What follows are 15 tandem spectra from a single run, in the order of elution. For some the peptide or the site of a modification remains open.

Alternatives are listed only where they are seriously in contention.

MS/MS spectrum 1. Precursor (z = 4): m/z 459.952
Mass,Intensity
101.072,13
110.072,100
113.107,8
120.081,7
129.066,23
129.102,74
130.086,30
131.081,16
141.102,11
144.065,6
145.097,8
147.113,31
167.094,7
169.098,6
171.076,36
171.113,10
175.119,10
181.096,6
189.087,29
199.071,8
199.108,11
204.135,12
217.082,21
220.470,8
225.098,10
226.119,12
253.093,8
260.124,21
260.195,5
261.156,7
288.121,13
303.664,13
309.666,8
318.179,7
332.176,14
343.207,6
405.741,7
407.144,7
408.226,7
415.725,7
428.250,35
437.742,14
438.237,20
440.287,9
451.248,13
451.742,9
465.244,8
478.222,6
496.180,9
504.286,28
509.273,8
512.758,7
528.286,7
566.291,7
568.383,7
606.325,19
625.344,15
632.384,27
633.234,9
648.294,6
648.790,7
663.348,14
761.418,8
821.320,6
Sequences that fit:
* TDTSHHDQDH[Carbamidomethyl]PTFNK	0.30
* TDTSHH[Carbamidomethyl]DQDHPTFNK	0.30
* TDTSHHD[Carbamidomethyl]QDHPTFNK	0.05
* TDTSHHDQD[Carbamidomethyl]HPTFNK	0.05
The peaks do not settle the modification site.
Fragment assignments under the best match: 101.07 (Imm-Q); 110.07 (Imm-H); 120.08 (Imm-F); 129.10 (y1-18); 130.09 (y1-17); 131.08 (y2(2+)); 147.11 (y1); 189.09 (a2); 199.07 (b2-18); 217.08 (b2); 261.16 (y2); 303.66 (y5(2+)); 408.23 (y3); 478.22 (y11(3+)); 496.18 (HDQD internal); 509.27 (y4); 606.33 (y5); 648.29 (y10(2+)); 648.79 (y10(2+) 13C)

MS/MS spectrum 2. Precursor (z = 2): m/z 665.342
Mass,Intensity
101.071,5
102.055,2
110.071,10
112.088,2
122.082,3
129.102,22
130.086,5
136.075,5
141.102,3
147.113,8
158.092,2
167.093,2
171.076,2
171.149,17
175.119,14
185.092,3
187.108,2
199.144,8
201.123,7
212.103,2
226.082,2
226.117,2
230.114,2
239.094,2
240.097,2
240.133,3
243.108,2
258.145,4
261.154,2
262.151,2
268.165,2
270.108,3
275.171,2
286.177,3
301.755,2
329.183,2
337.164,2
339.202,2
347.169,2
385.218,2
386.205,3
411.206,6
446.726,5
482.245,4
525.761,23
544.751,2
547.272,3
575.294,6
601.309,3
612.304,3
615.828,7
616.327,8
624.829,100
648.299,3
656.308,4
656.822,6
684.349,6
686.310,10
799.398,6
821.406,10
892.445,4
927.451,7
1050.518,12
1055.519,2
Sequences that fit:
* [Carbamidomethyl]-RVEEDIQQQK	0.15
* RVEE[Carbamidomethyl]DIQQQK	0.10
* RVE[Carbamidomethyl]EDIQQQK	0.05
* RVEED[Carbamidomethyl]IQQQK	0.05
The peaks do not settle the modification site.
Fragment assignments under the best match: 101.07 (Imm-Q); 102.06 (Imm-E); 112.09 (Imm-R-17); 129.10 (y1-18); 130.09 (y1-17); 147.11 (y1); 258.15 (y2-17); 275.17 (y2); 385.22 (y3-18); 386.21 (y3-17); 656.82 (precursor-17(2+)); 686.31 (b5); 799.40 (b6); 927.45 (b7); 1055.52 (b8)

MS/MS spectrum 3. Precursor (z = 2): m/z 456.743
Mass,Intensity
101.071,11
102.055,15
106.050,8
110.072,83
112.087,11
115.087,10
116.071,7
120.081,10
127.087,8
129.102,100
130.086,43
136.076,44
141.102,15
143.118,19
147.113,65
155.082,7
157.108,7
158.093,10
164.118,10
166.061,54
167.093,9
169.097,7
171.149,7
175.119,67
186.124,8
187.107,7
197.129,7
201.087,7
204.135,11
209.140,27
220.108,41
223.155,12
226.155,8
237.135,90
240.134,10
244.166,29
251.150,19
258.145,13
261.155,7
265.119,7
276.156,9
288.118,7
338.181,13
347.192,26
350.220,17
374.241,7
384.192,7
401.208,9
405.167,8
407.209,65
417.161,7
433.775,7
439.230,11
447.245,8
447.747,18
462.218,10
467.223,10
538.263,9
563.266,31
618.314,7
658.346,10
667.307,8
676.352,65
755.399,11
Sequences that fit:
* IHSIE[Carbamidomethyl]EK	0.30
* LHSLE[Carbamidomethyl]EK	0.15
Leucine and isoleucine cannot be told apart here.
Fragment assignments under the best match: 102.06 (Imm-E); 110.07 (Imm-H); 129.10 (y1-18); 130.09 (y1-17); 147.11 (y1); 223.16 (a2); 251.15 (b2); 258.15 (y2-18); 276.16 (y2); 338.18 (b3); 462.22 (y3)

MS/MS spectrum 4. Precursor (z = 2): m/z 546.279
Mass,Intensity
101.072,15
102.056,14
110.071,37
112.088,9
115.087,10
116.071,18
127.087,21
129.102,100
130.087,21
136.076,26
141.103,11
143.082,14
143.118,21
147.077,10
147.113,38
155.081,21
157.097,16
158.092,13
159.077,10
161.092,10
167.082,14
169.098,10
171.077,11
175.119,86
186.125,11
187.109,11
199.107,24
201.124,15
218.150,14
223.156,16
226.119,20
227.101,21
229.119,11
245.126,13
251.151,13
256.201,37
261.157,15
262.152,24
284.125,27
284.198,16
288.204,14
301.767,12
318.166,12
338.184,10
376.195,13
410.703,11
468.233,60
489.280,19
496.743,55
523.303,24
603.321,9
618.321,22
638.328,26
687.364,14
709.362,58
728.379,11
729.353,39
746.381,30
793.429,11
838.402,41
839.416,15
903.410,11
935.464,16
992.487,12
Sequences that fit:
* VGPEADK[Carbamidomethyl]YR	0.75
Fragment assignments: 102.06 (Imm-E); 112.09 (Imm-R-17); 129.10 (a2); 136.08 (Imm-Y); 157.10 (b2); 158.09 (y1-17); 175.12 (y1); 284.13 (GPE internal); 338.18 (y2); 410.70 (y6-18(2+)); 468.23 (y7(2+)); 496.74 (y8(2+)); 523.30 (y3); 638.33 (y4); 709.36 (y5); 838.40 (y6); 935.46 (y7); 992.49 (y8)

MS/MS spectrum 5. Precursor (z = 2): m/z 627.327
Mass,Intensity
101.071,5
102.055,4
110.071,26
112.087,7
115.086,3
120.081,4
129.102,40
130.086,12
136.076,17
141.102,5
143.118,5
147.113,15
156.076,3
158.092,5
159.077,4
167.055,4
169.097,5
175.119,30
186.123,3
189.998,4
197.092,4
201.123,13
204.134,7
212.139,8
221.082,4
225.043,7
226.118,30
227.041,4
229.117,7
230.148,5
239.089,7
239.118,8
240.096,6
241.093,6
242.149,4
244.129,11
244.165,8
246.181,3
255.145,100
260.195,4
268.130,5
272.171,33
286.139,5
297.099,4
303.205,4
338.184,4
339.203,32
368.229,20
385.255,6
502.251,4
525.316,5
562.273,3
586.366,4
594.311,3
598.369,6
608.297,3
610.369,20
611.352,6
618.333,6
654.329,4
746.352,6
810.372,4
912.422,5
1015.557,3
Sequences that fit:
* HTLNQIDE[Carbamidomethyl]VK	0.20
* HTLNQID[Carbamidomethyl]EVK	0.10
The peaks do not settle the modification site.
Fragment assignments under the best match: 101.07 (Imm-Q); 110.07 (Imm-H); 130.09 (y1-17); 147.11 (y1); 239.12 (b2); 246.18 (y2); 594.31 (b5); 618.33 (precursor-18(2+)); 1015.56 (y8)

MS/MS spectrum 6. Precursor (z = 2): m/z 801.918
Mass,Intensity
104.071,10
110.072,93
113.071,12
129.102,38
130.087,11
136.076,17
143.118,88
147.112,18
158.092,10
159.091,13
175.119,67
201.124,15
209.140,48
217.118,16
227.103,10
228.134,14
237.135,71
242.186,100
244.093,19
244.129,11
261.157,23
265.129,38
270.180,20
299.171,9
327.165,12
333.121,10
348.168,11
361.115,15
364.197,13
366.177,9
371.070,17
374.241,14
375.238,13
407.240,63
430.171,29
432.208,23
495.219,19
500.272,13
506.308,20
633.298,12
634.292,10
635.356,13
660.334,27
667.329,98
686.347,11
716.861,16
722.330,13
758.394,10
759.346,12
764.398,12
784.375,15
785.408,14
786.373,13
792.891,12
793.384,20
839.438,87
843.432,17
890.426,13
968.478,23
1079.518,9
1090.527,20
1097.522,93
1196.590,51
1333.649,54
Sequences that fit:
* [Carbamidomethyl]-LVHVEEPHTETVR	0.85
Modifications: carbamidomethylation on the N-terminus
Fragment assignments: 110.07 (Imm-H); 143.12 (a1); 158.09 (y1-17); 175.12 (y1); 201.12 (TV internal); 209.14 (VH-28 internal); 227.10 (EP internal); 237.14 (VH internal); 242.19 (a2); 270.18 (b2); 348.17 (HVE-18 internal); 366.18 (HVE internal); 375.24 (y3); 407.24 (b3); 495.22 (HVEE internal); 506.31 (b4); 635.36 (b5); 667.33 (y11(2+)); 716.86 (y12(2+)); 764.40 (b6); 839.44 (y7); 843.43 (b7-18); 968.48 (y8); 1079.52 (y9-18); 1097.52 (y9); 1196.59 (y10); 1333.65 (y11)

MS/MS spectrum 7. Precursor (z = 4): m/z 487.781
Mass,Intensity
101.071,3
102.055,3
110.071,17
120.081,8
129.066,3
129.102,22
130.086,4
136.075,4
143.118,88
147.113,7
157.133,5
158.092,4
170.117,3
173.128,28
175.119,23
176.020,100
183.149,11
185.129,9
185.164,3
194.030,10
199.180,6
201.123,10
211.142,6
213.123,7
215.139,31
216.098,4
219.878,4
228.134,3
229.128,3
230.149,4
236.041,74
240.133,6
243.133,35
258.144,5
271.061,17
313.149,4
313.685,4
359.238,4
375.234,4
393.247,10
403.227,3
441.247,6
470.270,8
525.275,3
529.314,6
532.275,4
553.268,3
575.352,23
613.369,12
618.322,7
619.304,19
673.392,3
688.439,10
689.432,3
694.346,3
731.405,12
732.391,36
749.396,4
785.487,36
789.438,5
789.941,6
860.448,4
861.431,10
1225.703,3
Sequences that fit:
* [Carbamidomethyl]-LSINTHPSQKPLSITVR	0.70
Fragment assignments: 101.07 (Imm-Q); 110.07 (Imm-H); 143.12 (a1); 158.09 (y1-17); 175.12 (y1); 230.15 (a2); 240.13 (b2-18); 258.14 (b2); 313.15 (PSQ internal); 375.23 (y3); 393.25 (y7(2+)); 441.25 (PSQK internal); 575.35 (y5); 613.37 (y11(2+)); 673.39 (y12-17(2+)); 688.44 (y6); 785.49 (y7); 789.44 (y14(2+)); 789.94 (y14(2+) 13C)

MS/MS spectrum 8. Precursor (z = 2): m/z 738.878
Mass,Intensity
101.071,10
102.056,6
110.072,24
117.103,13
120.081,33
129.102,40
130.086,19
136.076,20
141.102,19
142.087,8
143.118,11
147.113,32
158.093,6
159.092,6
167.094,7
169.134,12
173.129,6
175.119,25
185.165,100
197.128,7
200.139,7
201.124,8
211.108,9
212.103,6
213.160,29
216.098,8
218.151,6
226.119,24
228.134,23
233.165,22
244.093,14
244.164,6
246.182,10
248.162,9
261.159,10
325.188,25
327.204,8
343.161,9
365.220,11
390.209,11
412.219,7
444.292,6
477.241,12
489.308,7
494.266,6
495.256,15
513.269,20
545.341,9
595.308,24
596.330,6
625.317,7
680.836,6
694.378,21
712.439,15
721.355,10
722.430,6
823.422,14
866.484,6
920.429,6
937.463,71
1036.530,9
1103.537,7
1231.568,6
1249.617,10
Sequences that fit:
* VQFELH[Carbamidomethyl]YQEVK	0.25
* VQFELHYQE[Carbamidomethyl]VK	0.05
* VQFE[Carbamidomethyl]LHYQEVK	0.05
The peaks do not settle the modification site.
Fragment assignments under the best match: 101.07 (Imm-Q); 102.06 (Imm-E); 110.07 (Imm-H); 120.08 (Imm-F); 129.10 (y1-18); 130.09 (y1-17); 136.08 (Imm-Y); 147.11 (y1); 200.14 (a2); 211.11 (b2-17); 228.13 (b2); 246.18 (y2); 625.32 (y9(2+)); 680.84 (y10-17(2+)); 1231.57 (b9); 1249.62 (y9)

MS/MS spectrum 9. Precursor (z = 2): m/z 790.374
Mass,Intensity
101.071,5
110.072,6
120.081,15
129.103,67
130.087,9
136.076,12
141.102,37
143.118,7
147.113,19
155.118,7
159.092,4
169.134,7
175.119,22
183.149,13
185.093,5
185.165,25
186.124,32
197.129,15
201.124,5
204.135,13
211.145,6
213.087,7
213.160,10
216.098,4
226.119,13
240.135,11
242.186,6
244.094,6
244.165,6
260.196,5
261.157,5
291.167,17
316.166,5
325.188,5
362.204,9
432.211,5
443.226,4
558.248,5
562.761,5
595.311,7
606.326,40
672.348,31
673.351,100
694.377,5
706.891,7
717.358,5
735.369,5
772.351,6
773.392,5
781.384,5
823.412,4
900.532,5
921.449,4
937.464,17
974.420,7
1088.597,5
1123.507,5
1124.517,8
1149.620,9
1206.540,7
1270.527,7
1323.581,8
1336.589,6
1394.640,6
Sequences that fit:
* [Carbamidomethyl]-KAADDTWEPFASGK	0.70
* K[Carbamidomethyl]AADDTWEPFASGK	0.20
The peaks do not settle the modification site.
Fragment assignments under the best match: 120.08 (Imm-F); 129.10 (y1-18); 130.09 (y1-17); 147.11 (y1); 159.09 (Imm-W); 186.12 (b1); 204.14 (y2); 216.10 (ASG internal); 240.14 (b2-17); 291.17 (y3); 316.17 (PFA internal); 362.20 (y4); 443.23 (b4); 558.25 (b5); 606.33 (y6); 717.36 (y7-18); 735.37 (y7); 921.45 (y8); 974.42 (b8); 1323.58 (y12)

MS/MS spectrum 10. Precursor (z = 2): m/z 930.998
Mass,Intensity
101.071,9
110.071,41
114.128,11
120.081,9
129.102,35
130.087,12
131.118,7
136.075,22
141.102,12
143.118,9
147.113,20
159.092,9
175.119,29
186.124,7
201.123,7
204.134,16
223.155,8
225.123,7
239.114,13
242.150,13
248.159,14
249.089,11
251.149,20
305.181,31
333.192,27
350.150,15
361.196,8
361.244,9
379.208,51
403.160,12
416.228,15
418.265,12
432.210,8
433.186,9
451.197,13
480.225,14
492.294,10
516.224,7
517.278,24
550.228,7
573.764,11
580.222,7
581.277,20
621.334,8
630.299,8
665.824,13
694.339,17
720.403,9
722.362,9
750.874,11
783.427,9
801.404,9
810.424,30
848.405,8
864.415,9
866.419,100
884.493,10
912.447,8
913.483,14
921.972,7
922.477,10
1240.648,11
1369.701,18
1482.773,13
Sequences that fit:
* LQHLENELTH[Carbamidomethyl]DIITK	0.55
* LQHLENELTHD[Carbamidomethyl]IITK	0.10
The peaks do not settle the modification site.
Fragment assignments under the best match: 101.07 (Imm-Q); 110.07 (Imm-H); 129.10 (y1-18); 130.09 (y1-17); 147.11 (y1); 225.12 (b2-17); 242.15 (b2); 248.16 (y2); 361.20 (b3-18); 361.24 (y3); 379.21 (b3); 492.29 (b4); 621.33 (b5); 694.34 (b11(2+)); 750.87 (b12(2+)); 783.43 (y6); 801.40 (y13-18(2+)); 810.42 (y13(2+)); 864.42 (b7); 884.49 (y7); 921.97 (precursor-18(2+)); 922.48 (precursor-17(2+)); 1240.65 (y10); 1369.70 (y11); 1482.77 (y12)

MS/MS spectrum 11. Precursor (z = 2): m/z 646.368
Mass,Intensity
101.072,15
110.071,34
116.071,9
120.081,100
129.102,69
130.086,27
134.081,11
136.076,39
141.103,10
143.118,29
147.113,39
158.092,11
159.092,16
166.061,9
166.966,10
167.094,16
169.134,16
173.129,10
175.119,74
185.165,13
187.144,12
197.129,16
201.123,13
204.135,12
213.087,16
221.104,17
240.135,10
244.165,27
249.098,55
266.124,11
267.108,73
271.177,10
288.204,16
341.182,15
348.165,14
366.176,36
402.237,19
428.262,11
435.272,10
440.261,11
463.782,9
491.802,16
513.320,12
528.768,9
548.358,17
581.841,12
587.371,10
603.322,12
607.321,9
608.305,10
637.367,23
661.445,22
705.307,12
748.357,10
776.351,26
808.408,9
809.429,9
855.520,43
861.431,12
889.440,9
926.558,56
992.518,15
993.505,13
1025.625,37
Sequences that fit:
* EHVAH[Carbamidomethyl]LLFLR	0.90
Modifications: carbamidomethylation on H5
Fragment assignments: 110.07 (Imm-H); 120.08 (Imm-F); 158.09 (y1-17); 175.12 (y1); 249.10 (b2-18); 266.12 (AH[Carbamidomethyl] internal); 267.11 (b2); 271.18 (y2-17); 288.20 (y2); 348.17 (b3-18); 366.18 (b3); 428.26 (y6(2+)); 435.27 (y3); 463.78 (y7(2+)); 513.32 (y8(2+)); 548.36 (y4); 581.84 (y9(2+)); 637.37 (precursor-18(2+)); 661.45 (y5); 855.52 (y6); 926.56 (y7); 1025.63 (y8)

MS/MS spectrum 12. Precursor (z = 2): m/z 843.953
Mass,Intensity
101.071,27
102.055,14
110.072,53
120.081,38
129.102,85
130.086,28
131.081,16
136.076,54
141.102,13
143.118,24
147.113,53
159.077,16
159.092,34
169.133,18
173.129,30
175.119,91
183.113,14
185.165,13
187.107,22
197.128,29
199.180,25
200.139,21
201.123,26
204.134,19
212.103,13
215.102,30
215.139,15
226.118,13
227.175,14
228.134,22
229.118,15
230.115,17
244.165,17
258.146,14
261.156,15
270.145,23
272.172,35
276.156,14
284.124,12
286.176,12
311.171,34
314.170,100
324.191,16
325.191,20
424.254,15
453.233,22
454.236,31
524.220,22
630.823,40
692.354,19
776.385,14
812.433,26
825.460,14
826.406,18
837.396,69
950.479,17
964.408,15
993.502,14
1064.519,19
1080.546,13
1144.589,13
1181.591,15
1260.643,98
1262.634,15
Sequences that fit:
* VDVIPVNLPGEH[Carbamidomethyl]GQR	0.55
* VDVIPVNLPGE[Carbamidomethyl]HGQR	0.15
The peaks do not settle the modification site.
Fragment assignments under the best match: 101.07 (Imm-Q); 102.06 (Imm-E); 110.07 (Imm-H); 175.12 (y1); 187.11 (a2); 215.10 (b2); 284.12 (PGE internal); 286.18 (a3); 311.17 (PVN internal); 314.17 (b3); 424.25 (IPVN internal); 630.82 (y11(2+)); 837.40 (y7); 950.48 (y8); 1064.52 (y9); 1260.64 (y11)

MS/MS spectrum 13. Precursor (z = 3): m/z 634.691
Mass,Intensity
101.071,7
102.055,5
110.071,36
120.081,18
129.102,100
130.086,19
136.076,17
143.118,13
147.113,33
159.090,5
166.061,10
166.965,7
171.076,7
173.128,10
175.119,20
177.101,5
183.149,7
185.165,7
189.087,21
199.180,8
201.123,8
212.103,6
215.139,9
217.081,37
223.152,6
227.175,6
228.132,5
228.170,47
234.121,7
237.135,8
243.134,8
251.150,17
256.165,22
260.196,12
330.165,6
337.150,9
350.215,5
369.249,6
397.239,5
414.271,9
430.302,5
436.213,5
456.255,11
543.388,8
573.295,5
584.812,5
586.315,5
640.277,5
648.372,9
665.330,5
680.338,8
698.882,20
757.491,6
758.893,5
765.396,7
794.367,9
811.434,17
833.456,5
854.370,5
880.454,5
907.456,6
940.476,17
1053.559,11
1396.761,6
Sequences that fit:
* [Carbamidomethyl]-VVLHPNYHQVDIGLIK	0.70
Fragment assignments: 101.07 (Imm-Q); 110.07 (Imm-H); 129.10 (a1); 130.09 (y1-17); 136.08 (Imm-Y); 147.11 (y1); 199.18 (LI-28 internal); 212.10 (PN internal); 227.18 (LI internal); 228.13 (QV internal); 228.17 (a2); 251.15 (LH internal); 256.17 (b2); 260.20 (y2); 369.25 (b3); 430.30 (y4); 543.39 (y5); 573.30 (b9(2+)); 680.34 (b11(2+)); 698.88 (y12(2+)); 758.89 (y13-17(2+)); 765.40 (b13(2+)); 1396.76 (y12)

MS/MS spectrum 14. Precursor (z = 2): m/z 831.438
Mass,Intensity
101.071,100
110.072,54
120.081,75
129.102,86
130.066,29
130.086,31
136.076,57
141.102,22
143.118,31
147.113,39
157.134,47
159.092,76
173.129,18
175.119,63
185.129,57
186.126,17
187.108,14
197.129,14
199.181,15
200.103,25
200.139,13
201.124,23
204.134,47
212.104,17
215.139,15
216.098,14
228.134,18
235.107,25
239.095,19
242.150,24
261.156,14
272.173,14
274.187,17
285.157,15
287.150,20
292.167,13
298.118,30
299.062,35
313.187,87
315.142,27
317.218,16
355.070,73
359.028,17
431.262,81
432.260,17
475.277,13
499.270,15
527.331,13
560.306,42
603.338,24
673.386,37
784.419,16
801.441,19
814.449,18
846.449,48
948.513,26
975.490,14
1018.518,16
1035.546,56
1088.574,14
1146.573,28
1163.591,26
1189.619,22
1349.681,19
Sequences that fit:
* IAQWQSFQLEGGLK[Carbamidomethyl]	0.45
Fragment assignments: 101.07 (Imm-Q); 120.08 (Imm-F); 157.13 (a2); 159.09 (Imm-W); 185.13 (b2); 186.13 (y1-18); 187.11 (y1-17); 204.13 (y1); 228.13 (GGL internal); 313.19 (b3); 317.22 (y2); 431.26 (y4); 499.27 (b4); 560.31 (y5); 673.39 (y6); 784.42 (y7-17); 801.44 (y7); 948.51 (y8); 1018.52 (y9-17); 1035.55 (y9); 1146.57 (y10-17); 1349.68 (y11)

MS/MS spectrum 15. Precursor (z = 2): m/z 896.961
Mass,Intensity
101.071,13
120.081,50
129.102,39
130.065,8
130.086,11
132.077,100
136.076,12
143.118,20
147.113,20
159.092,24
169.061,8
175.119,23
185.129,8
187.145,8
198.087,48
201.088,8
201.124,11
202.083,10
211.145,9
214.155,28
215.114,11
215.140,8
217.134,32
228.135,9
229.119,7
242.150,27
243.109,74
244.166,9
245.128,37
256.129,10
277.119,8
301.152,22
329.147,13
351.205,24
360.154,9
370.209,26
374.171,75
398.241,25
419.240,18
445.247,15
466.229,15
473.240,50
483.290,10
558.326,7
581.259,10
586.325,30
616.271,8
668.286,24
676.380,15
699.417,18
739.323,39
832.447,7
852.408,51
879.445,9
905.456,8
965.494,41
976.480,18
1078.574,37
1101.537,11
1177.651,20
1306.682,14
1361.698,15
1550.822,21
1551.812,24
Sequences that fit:
* [Carbamidomethyl]-GQPFEVLIIASDDGFK	0.70
Fragment assignments: 101.07 (Imm-Q); 120.08 (Imm-F); 129.10 (y1-18); 130.09 (y1-17); 147.11 (y1); 215.11 (a2); 243.11 (b2); 351.21 (y3); 374.17 (PFE internal); 466.23 (y4); 473.24 (PFEV internal); 581.26 (y5); 586.33 (PFEVL internal); 616.27 (b5); 668.29 (y6); 739.32 (y7); 852.41 (y8); 965.49 (y9); 1078.57 (y10); 1177.65 (y11); 1306.68 (y12); 1550.82 (y14)

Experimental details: The proteins had been digested by trypsin. Tandem mass spectra were obtained on Q Exactive HF-X.